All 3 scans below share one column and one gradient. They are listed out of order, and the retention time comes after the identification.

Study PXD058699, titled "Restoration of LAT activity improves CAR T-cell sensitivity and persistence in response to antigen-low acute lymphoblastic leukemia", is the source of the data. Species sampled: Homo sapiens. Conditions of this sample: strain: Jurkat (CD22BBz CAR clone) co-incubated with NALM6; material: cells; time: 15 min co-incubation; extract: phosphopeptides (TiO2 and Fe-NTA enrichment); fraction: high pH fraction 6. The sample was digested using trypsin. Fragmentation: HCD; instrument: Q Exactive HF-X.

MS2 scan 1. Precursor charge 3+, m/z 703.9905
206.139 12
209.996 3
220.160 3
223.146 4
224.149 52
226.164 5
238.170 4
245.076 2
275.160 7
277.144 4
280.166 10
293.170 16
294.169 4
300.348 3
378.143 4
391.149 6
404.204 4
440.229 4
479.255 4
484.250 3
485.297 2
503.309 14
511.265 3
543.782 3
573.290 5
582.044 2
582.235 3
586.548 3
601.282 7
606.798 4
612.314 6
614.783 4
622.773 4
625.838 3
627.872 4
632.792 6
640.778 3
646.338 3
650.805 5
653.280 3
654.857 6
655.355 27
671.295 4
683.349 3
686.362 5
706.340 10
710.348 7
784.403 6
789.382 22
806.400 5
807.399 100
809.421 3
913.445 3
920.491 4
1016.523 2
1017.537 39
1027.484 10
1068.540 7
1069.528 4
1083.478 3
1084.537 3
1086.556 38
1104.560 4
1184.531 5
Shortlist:
* MR[Label:13C(6)]PNSNT[Phospho]PVNETATASDSK[Label:2H(4)] [0.98]
Ions assigned:
220.160 y(2)-18
238.170 y(2)
277.144 b(2)-17
294.169 b(2)
440.229 y(4)
511.265 y(5)
612.314 y(6)
683.349 y(7)
706.340 b(6)
784.403 y(8)
789.382 b(7)-98
913.445 y(9)
1027.484 y(10)
1083.478 b(9)
RT (min): 19.2

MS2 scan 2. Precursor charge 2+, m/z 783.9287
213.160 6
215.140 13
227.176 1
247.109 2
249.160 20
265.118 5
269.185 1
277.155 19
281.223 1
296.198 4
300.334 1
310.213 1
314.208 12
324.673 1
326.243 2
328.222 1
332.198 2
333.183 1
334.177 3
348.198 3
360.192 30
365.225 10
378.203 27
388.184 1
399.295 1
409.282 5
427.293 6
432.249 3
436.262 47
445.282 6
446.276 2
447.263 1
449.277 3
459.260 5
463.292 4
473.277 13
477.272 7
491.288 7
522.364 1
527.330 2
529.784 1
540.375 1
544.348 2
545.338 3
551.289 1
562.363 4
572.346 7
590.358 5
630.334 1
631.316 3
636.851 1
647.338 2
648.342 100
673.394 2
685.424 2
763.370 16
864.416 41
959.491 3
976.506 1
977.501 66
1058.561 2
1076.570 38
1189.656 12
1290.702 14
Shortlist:
* LYTLVLTDPDAPSR[Label:13C(6)] [0.99]
Ions assigned:
213.160 int LV
215.140 int TL
247.109 int YT-18
249.160 a(2)
265.118 int YT
277.155 b(2)
296.198 int TLV-18
314.208 int TLV
326.243 int LVL
348.198 y(3)-17
360.192 b(3)-18
365.225 y(3)
378.203 b(3)
427.293 int TLVL
436.262 y(4)
463.292 a(4)
473.277 b(4)-18
477.272 int YTLV
491.288 b(4)
529.784 y(10)-18^2
551.289 y(5)
562.363 a(5)
572.346 b(5)-18
590.358 b(5)
630.334 y(6)-18
631.316 y(6)-17
636.851 y(12)-18^2
648.342 y(6)
685.424 b(6)-18
763.370 y(7)
864.416 y(8)
959.491 y(9)-18
977.501 y(9)
1058.561 y(10)-18
1076.570 y(10)
1189.656 y(11)
1290.702 y(12)
RT (min): 86.9

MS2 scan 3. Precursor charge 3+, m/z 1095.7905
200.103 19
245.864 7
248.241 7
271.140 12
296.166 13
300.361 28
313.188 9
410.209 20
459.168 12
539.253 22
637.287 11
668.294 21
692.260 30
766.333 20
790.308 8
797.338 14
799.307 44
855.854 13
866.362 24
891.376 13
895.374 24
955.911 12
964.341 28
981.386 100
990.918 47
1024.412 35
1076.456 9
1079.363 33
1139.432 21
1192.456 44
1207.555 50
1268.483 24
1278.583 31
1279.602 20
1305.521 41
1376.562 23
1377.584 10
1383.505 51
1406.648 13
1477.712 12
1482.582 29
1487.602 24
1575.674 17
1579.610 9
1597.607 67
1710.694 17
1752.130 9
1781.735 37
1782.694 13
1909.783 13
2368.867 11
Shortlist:
* R[Label:13C(6)]SEEEEEEDEDVDLAQALLDS[Phospho]EEENDR[Label:13C(6)] [0.99]
Ions assigned:
200.103 int AQ
271.140 int AQA
296.166 y(2)
313.188 int LAQ
410.209 y(3)
539.253 y(4)
637.287 b(5)
668.294 y(5)
692.260 b(11)^2
766.333 b(6)
790.308 b(13)-18^2
797.338 y(6)
799.307 b(13)^2
855.854 b(14)^2
866.362 y(7)-98
891.376 b(15)^2
895.374 b(7)
964.341 y(7)
981.386 y(8)-98
990.918 b(17)^2
1024.412 b(8)
1079.363 y(8)
1139.432 b(9)
1192.456 y(9)
1207.555 y(10)-98
1268.483 b(10)
1278.583 y(11)-98
1305.521 y(10)
1376.562 y(11)
1383.505 b(11)
1406.648 y(12)-98
1482.582 b(12)
1487.602 y(12)-17
1575.674 y(13)
1579.610 b(13)-18
1597.607 b(13)
1710.694 b(14)
1781.735 b(15)
1909.783 b(16)
RT (min): 104.3